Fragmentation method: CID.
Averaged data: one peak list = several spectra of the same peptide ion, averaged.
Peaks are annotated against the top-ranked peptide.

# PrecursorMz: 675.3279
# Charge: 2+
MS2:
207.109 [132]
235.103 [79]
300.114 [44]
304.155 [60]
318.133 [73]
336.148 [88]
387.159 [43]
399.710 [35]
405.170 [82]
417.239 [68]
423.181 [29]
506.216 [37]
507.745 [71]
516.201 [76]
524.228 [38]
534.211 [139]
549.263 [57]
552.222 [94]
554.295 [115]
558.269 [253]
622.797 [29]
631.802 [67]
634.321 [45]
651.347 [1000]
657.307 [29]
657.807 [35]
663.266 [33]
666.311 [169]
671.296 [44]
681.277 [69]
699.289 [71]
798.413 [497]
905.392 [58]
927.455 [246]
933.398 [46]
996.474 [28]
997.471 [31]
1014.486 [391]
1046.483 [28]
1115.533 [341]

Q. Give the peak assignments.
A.
- 651.347: y5
- 798.413: y6
- 1014.486: y8
- 1115.533: y9
- 558.269: y9²⁺
- 927.455: y7
- 666.311: parent-H2O²⁺
- 534.211: b5-H2O
- 207.109: a2
- 554.295: y4
- 552.222: b5
- 336.148: b3
- 405.170: b4-H2O
- 235.103: b2
- 507.745: y8²⁺
- 699.289: b6
- 681.277: b6-H2O
- 417.239: y3
- 631.802: y10²⁺
- 304.155: y2
- 905.392: a8
- 549.263: y9-H2O²⁺
- 933.398: b8
- 634.321: y5-NH3
- 671.296: a6
- 524.228: a5
- 399.710: y6²⁺
- 997.471: y8-H2O iso1
- 423.181: b4
- 622.797: y10-H2O²⁺
- 996.474: y8-H2O
- 1046.483: b9

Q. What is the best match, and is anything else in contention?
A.
* SFTSEFPHIER - 0.99

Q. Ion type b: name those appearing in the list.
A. b2, b3, b4, b5, b6, b8 and b9.

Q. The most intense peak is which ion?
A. The peak at m/z 651.347 belongs to y5, i.e. the last 5 residues (PHIER), charge 1+.

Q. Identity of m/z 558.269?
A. The ion at m/z 558.269 is y9²⁺, corresponding to the last 9 residues (TSEFPHIER), charge 2+.

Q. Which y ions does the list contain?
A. y2, y3, y4, y5, y6, y7, y8, y9 and y10.